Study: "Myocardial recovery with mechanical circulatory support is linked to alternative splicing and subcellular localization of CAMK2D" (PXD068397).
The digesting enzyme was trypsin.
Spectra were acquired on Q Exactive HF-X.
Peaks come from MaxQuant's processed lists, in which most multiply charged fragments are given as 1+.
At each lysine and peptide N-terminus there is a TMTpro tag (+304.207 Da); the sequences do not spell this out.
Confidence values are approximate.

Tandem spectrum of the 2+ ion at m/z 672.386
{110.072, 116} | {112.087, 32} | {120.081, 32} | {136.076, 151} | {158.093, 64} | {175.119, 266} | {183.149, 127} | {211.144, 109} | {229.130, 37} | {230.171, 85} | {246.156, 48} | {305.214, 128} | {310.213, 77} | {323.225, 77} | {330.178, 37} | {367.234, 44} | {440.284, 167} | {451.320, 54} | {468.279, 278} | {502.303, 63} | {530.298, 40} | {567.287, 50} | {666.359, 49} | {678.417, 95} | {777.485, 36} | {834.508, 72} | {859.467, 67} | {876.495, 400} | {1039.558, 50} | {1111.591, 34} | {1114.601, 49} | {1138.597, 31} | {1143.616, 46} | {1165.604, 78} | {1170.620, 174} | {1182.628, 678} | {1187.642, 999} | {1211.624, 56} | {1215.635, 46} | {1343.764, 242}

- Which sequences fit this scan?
  YPIVGYTAR - high

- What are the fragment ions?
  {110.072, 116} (?) | {112.087, 32} (R-17 immonium) | {120.081, 32} (?) | {136.076, 151} (Y immonium) | {158.093, 64} (y1-17) | {175.119, 266} (y1) | {183.149, 127} (?) | {211.144, 109} (?) | {229.130, 37} (y2-17) | {230.171, 85} (?) | {246.156, 48} (y2) | {305.214, 128} (whole tag) | {310.213, 77} (internal-PIV) | {323.225, 77} (?) | {330.178, 37} (y3-17) | {367.234, 44} (internal-PIVG) | {440.284, 167} (a1) | {451.320, 54} (?) | {468.279, 278} (b1) | {502.303, 63} (?) | {530.298, 40} (internal-PIVGY) | {567.287, 50} (y5) | {666.359, 49} (y6) | {678.417, 95} (b3) | {777.485, 36} (b4) | {834.508, 72} (b5) | {859.467, 67} (y8-17) | {876.495, 400} (y8) | {1039.558, 50} (?) | {1111.591, 34} (?) | {1114.601, 49} (?) | {1138.597, 31} (?) | {1143.616, 46} (?) | {1165.604, 78} (?) | {1170.620, 174} (?) | {1182.628, 678} (?) | {1187.642, 999} (?) | {1211.624, 56} (?) | {1215.635, 46} (?) | {1343.764, 242} (parent)